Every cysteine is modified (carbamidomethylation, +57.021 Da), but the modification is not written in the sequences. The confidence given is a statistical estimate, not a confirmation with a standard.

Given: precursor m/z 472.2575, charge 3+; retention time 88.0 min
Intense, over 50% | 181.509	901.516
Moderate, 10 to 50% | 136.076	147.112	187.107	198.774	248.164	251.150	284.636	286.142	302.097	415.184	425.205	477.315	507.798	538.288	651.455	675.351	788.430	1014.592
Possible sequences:
1. VDGEIILHLYDK | 99%
Modified residues: none | Elemental formula: C65H103N15O20 | Monoisotopic mass: 1413.7504 Da | Precursor mass error: +0.2 ppm | Intensity explained: 70% | Bond coverage: 7 of 11 | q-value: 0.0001 | Species: Homo sapiens | Observed mass: 1413.751 Da | Order not shown by the fragments: V1-E4, Y10-D11
Ions assigned: 136.076 is imm. Y, 147.112 is y1, 187.107 is a2, 251.150 is int(LH), 302.097 is int(DGE), 415.184 is int(DGEI), 425.205 is y3, 477.315 is int(IILH), 507.798 is y8++, 538.288 is y4, 675.351 is y5, 788.430 is y6, 901.516 is y7, 1014.592 is y8

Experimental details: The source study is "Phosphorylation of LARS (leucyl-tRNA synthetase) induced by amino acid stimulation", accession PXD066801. Derived from Homo sapiens. Sample details: strain: HEK293T; material: cells; genotype: overexpression of FLAG-tagged LARS; extract: anti-FLAG affinity purification, in-gel digest of LARS band. The protease used was trypsin. Source instrument: Orbitrap Eclipse.